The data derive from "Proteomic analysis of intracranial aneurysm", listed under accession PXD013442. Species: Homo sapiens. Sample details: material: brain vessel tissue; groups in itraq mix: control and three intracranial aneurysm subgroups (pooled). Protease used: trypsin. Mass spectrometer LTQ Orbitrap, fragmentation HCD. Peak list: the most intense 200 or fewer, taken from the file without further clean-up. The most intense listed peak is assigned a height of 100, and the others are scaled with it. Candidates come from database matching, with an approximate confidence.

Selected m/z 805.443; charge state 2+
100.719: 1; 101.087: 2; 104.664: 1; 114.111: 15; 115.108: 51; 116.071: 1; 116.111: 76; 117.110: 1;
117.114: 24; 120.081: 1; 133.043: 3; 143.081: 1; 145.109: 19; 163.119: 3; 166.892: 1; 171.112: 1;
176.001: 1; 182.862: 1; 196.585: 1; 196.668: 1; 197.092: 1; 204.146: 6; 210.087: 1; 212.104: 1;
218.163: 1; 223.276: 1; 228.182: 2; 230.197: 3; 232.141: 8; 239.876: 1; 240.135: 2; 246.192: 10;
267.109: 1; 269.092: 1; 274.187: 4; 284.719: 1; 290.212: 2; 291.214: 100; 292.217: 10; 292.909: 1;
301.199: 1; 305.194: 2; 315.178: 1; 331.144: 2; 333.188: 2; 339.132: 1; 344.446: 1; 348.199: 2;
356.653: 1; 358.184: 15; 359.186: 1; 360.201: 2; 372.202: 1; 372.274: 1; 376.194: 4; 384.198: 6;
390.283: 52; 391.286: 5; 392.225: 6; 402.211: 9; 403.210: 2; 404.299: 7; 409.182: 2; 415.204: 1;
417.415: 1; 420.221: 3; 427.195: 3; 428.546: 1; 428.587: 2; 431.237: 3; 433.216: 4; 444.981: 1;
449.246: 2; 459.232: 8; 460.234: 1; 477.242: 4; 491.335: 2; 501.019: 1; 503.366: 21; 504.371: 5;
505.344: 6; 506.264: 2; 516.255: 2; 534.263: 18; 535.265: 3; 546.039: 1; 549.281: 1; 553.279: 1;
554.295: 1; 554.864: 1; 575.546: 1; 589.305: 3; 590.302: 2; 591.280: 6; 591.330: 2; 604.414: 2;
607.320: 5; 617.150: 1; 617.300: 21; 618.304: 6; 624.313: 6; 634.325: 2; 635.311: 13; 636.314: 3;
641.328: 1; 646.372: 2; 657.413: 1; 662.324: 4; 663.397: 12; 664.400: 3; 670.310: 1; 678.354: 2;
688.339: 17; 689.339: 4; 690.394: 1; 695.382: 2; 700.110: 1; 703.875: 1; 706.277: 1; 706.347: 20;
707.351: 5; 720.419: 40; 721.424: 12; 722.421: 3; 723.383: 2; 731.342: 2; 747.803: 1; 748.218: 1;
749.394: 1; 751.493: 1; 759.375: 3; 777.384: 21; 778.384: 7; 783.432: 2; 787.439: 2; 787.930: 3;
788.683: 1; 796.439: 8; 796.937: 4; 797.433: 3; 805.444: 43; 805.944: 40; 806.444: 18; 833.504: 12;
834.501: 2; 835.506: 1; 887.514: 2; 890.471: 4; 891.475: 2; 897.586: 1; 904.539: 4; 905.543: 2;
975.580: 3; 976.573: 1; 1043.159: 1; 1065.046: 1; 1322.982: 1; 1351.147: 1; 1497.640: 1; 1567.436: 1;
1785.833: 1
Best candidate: (+144.10)-STSGGTAALGC(+57.02)LVK(+144.10) (secure)
PTMs: an iTRAQ 4-plex tag on the N-terminus, carbamidomethylation on C11 and an iTRAQ 4-plex tag on K14 | Chemical formula: C62[13C]6H120N18[15N]2O22S | Share of listed intensity explained: 81% | Backbone bonds with an ion: 13 of 13 | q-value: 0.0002
Annotated peaks: 114.111 -> reporter ion | 115.108 -> reporter ion | 116.111 -> reporter ion | 117.110 -> reporter ion | 117.114 -> reporter ion | 133.043 -> Imm-C(cam) | 143.081 -> int. AA | 145.109 -> whole tag | 171.112 -> int. LG | 204.146 -> a1 | 232.141 -> b1 | 274.187 -> y1-17 | 291.214 -> y1 | 292.217 -> y1 M+1 | 305.194 -> a2 | 315.178 -> b2-18 | 331.144 -> int. LGC(+57.02) | 333.188 -> b2 | 372.274 -> y2-18 | 390.283 -> y2 | 391.286 -> y2 M+1 | 392.225 -> a3 | 402.211 -> b3-18 | 403.210 -> b3-18 M+1 | 420.221 -> b3 | 449.246 -> a4 | 459.232 -> b4-18 | 460.234 -> b4-18 M+1 | 477.242 -> b4 | 503.366 -> y3 | 504.371 -> y3 M+1 | 506.264 -> a5 | 516.255 -> b5-18 | 534.263 -> b5 | 535.265 -> b5 M+1 | 607.320 -> a6 | 617.300 -> b6-18 | 618.304 -> b6-18 M+1 | 635.311 -> b6 | 636.314 -> b6 M+1 | 646.372 -> y4-17 | 663.397 -> y4 | 664.400 -> y4 M+1 | 678.354 -> a7 | 688.339 -> b7-18 | 689.339 -> b7-18 M+1 | 706.347 -> b7 | 707.351 -> b7 M+1 | 720.419 -> y5 | 721.424 -> y5 M+1 | 722.421 -> y5 M+2 | 749.394 -> a8 | 759.375 -> b8-18 | 777.384 -> b8 | 778.384 -> b8 M+1 | 796.439 -> precursor-18(2+) | 796.937 -> precursor-18(2+) M+1 | 797.433 -> precursor-18(2+) M+2 | 805.444 -> precursor(2+) | 805.944 -> precursor(2+) M+1 | 806.444 -> precursor(2+) M+2 | 833.504 -> y6 | 834.501 -> y6 M+1 | 835.506 -> y6 M+2 | 887.514 -> y7-17 | 890.471 -> b9 | 891.475 -> b9 M+1 | 904.539 -> y7 | 905.543 -> y7 M+1 | 975.580 -> y8